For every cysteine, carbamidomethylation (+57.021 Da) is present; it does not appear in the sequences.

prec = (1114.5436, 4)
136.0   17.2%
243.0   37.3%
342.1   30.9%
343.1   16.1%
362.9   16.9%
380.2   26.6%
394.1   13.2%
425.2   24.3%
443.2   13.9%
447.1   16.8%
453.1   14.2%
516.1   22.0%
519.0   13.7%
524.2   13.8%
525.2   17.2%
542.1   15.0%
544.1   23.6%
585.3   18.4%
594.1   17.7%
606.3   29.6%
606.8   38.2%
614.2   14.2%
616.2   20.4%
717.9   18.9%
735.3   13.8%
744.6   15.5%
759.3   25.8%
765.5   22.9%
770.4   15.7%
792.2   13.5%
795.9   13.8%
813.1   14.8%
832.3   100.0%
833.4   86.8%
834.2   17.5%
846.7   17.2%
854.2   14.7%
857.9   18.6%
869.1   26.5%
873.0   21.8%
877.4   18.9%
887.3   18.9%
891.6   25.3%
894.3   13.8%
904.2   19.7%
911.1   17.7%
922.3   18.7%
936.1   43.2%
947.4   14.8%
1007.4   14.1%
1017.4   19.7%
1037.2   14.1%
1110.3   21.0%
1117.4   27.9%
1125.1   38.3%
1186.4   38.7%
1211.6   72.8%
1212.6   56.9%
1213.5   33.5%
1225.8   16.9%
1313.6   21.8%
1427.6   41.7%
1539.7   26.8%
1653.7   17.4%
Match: NQVTEGEYPVQQATYNDANGEYSLMLLNTPPGKPPIYNTK (prob. 90%)
Mods: none | Calculated mass: 4454.1376 Da | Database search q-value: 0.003 | Protein: Lipoprotein (Tery_0260, Q119T0) | Position in protein: 43-82 | Protein's organism: Trichodesmium erythraeum | Order not shown by the fragments: N1-Q2, E5-V10, Q11-L26, L27-T29, G32-K33, P35-I36, Y37-K40
Fragment ions: imm. Y (136.0), b2 (243.0), b3 (342.1), b4-H2O (425.2), b4 (443.2), y4 (525.2), a5 (544.1), y11 2+ (606.8), y6 (735.3), y14 2+ (770.4), y7 (832.3), b8-NH3 (904.2), y9 (1017.4), b10 (1117.4), y11 (1211.6), y11 iso1 (1212.6), b13-NH3 (1427.6), y14 (1539.7)

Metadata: This one is from Trichodesmium erythraeum IMS101. Experimental condition: strain: IMS101. Cleaved with trypsin. Acquisition instrument: Orbitrap Fusion. Low-resolution MS/MS; allow 0.5 m/z on fragment masses.